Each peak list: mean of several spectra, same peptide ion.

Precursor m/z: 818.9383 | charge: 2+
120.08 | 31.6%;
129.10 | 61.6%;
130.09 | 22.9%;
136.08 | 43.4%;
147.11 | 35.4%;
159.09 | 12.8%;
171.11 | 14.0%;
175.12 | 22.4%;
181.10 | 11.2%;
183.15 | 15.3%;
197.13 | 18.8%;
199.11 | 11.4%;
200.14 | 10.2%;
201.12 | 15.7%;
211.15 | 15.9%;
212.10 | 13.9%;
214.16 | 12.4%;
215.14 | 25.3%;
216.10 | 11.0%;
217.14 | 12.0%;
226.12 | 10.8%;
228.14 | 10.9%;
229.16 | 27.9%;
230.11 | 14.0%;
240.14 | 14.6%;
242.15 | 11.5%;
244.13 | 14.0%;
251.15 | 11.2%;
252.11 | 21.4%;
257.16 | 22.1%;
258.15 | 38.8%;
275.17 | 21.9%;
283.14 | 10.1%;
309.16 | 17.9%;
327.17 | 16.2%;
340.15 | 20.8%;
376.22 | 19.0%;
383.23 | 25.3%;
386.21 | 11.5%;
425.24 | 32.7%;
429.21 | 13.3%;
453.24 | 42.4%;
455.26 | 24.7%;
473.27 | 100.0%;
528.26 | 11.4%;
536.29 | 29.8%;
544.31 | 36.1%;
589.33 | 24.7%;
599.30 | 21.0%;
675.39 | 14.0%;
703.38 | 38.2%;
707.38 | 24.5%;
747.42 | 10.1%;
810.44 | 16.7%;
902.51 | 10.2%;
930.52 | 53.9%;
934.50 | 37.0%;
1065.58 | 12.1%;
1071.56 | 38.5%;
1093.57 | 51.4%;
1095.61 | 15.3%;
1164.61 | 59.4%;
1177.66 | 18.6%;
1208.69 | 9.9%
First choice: Q[Gln->pyro-Glu]IDLLHNLYAPTQK
P(correct): 99%
Other possibilities: -
Intensity explained: 73%
Fragment assignments:
120.08 | 31.6% (?);
129.10 | 61.6% (y1-H2O);
130.09 | 22.9% (y1-NH3);
136.08 | 43.4% (imm(Y));
147.11 | 35.4% (y1);
159.09 | 12.8% (?);
171.11 | 14.0% (int(PT-CO));
175.12 | 22.4% (?);
181.10 | 11.2% (int(PT-H2O));
183.15 | 15.3% (?);
197.13 | 18.8% (a2);
199.11 | 11.4% (int(PT));
200.14 | 10.2% (int(NL-CO));
201.12 | 15.7% (?);
211.15 | 15.9% (?);
212.10 | 13.9% (int(TQ-H2O));
214.16 | 12.4% (?);
215.14 | 25.3% (?);
216.10 | 11.0% (?);
217.14 | 12.0% (?);
226.12 | 10.8% (?);
228.14 | 10.9% (int(NL));
229.16 | 27.9% (?);
230.11 | 14.0% (int(TQ));
240.14 | 14.6% (?);
242.15 | 11.5% (?);
244.13 | 14.0% (?);
251.15 | 11.2% (int(LH));
252.11 | 21.4% (int(HN));
257.16 | 22.1% (y2-H2O);
258.15 | 38.8% (y2-NH3);
275.17 | 21.9% (y2);
283.14 | 10.1% (?);
309.16 | 17.9% (int(PTQ-H2O));
327.17 | 16.2% (int(PTQ));
340.15 | 20.8% (b3);
376.22 | 19.0% (y3);
383.23 | 25.3% (?);
386.21 | 11.5% (?);
425.24 | 32.7% (a4);
429.21 | 13.3% (?);
453.24 | 42.4% (b4);
455.26 | 24.7% (y4-H2O);
473.27 | 100.0% (y4);
528.26 | 11.4% (int(HNLY));
536.29 | 29.8% (y9^2);
544.31 | 36.1% (y5);
589.33 | 24.7% (?);
599.30 | 21.0% (?);
675.39 | 14.0% (a6);
703.38 | 38.2% (b6);
707.38 | 24.5% (y6);
747.42 | 10.1% (?);
810.44 | 16.7% (precursor-NH3^2);
902.51 | 10.2% (a8);
930.52 | 53.9% (b8);
934.50 | 37.0% (y8);
1065.58 | 12.1% (a9);
1071.56 | 38.5% (y9);
1093.57 | 51.4% (b9);
1095.61 | 15.3% (?);
1164.61 | 59.4% (b10);
1177.66 | 18.6% (?);
1208.69 | 9.9% (?)

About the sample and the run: Species sampled: Escherichia coli. The experiment used HCD for fragmentation.